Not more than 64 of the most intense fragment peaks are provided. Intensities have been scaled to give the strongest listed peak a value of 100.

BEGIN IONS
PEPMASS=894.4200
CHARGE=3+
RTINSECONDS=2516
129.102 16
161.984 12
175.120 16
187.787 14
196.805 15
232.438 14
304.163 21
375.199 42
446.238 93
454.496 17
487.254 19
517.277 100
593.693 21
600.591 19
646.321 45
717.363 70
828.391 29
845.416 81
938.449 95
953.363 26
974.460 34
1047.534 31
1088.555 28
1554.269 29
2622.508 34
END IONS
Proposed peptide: MAEIGEHVAPSEAANSLEQAQ(deam)AAAER 0.90
Mass error: -0.6 ppm | Taxon: Homo sapiens
Fragment matches:
- y1, 175.120
- y2, 304.163
- y3, 375.199
- y4, 446.238
- y5, 517.277
- y6, 646.321
- y7, 717.363
- y8-NH3, 828.391
- y8, 845.416
- b9, 938.449
- y9, 974.460

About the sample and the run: The analysed material came from Homo sapiens. The peptides result from digestion with trypsin. Method used for fragmentation: HCD.